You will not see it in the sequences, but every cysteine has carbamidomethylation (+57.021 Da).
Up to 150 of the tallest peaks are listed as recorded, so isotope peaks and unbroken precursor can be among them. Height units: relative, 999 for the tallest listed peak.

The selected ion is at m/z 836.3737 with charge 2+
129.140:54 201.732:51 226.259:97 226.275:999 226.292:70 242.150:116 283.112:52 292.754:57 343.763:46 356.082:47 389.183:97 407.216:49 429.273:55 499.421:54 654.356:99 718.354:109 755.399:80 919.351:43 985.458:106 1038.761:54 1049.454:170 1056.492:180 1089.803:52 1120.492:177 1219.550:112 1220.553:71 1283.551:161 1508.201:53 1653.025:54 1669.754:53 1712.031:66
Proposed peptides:
1. AGLM[Oxidation]YADDTPVEAM[Oxidation]R (90%)
Formula: C69H110N18O26S2
Mass error: +2.9 ppm
Bond coverage: 5 of 14
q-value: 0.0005
From protein: glutamate--tRNA ligase (CHLRE_11g467547v5, A8JF35)
Protein's organism: Chlamydomonas reinhardtii
Observed mass: 1670.733 Da
Residues whose order the peaks leave open: A1-L3, D7-T9, P10-R15
Peak assignments: 242.150 b3, 389.183 b4, 654.356 y6-CH4SO, 718.354 y6, 755.399 y7-CH4SO, 985.458 y9-CH4SO, 1049.454 y9, 1056.492 y10-CH4SO, 1120.492 y10, 1219.550 y11-CH4SO, 1220.553 y11-CH4SO iso1, 1283.551 y11

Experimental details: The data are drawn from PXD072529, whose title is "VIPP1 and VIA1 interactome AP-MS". The study's record names Synechocystis sp. PCC 6803 and Chlamydomonas reinhardtii. Sample details: extract: co-immunoprecipitation eluate, in-gel trypsin digest. The sample was digested using trypsin. The peptide ions were fragmented by HCD.